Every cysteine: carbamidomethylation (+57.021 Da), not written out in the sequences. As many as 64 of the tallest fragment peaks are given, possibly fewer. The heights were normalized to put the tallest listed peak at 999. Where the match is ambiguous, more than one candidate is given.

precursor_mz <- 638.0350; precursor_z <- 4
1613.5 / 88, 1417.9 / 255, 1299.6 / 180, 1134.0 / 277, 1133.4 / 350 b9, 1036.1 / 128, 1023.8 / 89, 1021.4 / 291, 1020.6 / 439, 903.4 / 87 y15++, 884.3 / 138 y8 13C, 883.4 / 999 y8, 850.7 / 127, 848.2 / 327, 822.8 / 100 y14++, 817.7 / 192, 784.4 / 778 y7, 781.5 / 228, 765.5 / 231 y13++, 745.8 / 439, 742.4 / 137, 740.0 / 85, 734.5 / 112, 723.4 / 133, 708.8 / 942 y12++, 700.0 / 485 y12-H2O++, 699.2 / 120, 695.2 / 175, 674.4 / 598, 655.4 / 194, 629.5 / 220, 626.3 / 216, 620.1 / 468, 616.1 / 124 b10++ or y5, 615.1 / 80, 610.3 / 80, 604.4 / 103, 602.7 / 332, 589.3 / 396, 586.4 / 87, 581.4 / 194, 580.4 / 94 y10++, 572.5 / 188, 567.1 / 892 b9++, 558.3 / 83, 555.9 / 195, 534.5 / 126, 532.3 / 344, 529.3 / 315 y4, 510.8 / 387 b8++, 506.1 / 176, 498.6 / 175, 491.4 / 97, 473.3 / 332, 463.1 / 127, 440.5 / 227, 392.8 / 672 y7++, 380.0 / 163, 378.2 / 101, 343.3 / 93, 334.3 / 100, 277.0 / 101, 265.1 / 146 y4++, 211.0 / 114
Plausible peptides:
1. CRN[Ammonia-loss]PAYCDIPCYLVPASPCPR | 60%

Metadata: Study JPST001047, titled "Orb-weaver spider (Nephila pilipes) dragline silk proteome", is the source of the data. The sample was obtained from Nephila pilipes. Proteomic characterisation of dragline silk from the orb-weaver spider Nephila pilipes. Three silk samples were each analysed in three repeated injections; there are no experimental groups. Sample details: material: dragline silk. Peptides were generated by digestion with trypsin. The instrument used was LTQ Orbitrap. Fragment m/z values are accurate only to about 0.5.